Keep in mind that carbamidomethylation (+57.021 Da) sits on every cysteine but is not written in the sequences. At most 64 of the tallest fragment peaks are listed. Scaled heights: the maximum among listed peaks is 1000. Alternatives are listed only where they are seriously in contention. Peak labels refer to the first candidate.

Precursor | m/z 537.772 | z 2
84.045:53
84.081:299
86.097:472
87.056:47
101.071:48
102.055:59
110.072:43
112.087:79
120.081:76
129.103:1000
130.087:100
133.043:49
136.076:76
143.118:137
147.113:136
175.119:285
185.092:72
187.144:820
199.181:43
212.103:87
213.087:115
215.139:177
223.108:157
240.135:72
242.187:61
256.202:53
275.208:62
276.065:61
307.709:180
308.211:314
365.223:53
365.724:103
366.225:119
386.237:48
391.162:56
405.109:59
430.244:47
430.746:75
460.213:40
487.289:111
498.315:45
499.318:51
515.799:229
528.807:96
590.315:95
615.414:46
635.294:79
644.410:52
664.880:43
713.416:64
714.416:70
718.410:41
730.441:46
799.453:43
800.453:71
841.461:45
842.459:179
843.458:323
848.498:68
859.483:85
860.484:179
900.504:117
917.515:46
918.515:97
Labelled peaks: -
Putative peptide: unidentified
Observed mass: 1073.529 Da

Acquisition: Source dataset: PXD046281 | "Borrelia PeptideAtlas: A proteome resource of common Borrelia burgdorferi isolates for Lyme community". Sample source (organism): Borreliella burgdorferi. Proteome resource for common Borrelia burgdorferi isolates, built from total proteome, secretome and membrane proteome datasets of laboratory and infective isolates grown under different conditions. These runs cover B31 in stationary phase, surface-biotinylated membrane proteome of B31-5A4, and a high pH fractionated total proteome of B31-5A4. The sample: run type: fraction series; strain: B31-5A4; extract: total proteome, high pH reversed-phase fractionation; fraction: fraction 3.